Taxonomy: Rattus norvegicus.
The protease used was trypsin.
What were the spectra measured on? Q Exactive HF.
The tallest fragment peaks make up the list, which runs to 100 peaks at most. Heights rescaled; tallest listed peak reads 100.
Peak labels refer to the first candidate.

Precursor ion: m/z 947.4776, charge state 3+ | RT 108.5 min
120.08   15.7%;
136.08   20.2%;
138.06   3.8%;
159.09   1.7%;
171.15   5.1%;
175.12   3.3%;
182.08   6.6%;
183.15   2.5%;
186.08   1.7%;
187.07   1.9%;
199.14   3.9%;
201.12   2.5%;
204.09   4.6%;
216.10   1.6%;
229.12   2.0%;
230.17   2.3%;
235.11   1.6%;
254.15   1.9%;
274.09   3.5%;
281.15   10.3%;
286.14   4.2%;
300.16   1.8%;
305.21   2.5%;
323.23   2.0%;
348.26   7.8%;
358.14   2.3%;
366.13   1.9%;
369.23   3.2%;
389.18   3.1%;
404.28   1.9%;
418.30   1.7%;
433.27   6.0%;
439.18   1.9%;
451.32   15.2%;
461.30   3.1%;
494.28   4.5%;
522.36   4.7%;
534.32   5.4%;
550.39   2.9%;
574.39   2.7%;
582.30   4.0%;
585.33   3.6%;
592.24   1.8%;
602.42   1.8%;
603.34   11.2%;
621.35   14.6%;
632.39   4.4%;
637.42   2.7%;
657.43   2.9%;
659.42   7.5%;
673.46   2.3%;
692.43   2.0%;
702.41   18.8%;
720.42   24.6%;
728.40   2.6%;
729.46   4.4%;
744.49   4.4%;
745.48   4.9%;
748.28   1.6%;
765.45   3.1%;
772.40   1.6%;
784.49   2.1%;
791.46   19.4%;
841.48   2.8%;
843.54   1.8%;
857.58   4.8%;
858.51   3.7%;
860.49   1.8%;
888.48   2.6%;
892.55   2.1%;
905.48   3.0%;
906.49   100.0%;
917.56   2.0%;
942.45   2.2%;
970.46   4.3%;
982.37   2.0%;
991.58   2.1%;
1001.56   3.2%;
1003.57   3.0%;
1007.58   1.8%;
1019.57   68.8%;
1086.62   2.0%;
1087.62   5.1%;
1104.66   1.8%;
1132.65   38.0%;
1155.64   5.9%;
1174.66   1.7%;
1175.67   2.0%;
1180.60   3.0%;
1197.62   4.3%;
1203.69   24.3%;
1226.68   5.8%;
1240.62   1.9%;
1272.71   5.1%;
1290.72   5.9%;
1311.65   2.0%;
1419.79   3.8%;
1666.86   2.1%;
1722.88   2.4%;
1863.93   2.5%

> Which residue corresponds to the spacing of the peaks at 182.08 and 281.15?
The gap amounts to 99.07; the matching residue is valine (V) at residue mass 99.07.

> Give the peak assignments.
906.49 b6
1019.57 b7
1132.65 b8
720.42 b4
1203.69 b9
136.08 immonium Y
791.46 b5
702.41 b4-H2O
120.08 immonium F
621.35 b3
603.34 b3-H2O
281.15 y2
182.08 y1
433.27 b1
1290.72 b10
534.32 b2
171.15 int VV-CO
1272.71 b10-H2O
286.14 int VAD
199.14 int VV
1419.79 b11-H2O
1001.56 b7-H2O
888.48 b6-H2O
201.12 int DL-CO
305.21 whole tag
1863.93 b15-H2O
358.14 int NDQ
1666.86 b13
991.58 a7
692.43 a4
229.12 int DL
187.07 int AD
366.13 int SDY
1104.66 a8
300.16 int ADL
216.10 int QS
235.11 int SF

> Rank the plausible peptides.
[+304.2071]-QTSVADLLASFNDQSTSDYLVVY
Chance of being right: 99%

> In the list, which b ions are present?
b1, b2, b3, b4, b5, b6, b7, b8, b9, b10 and b13.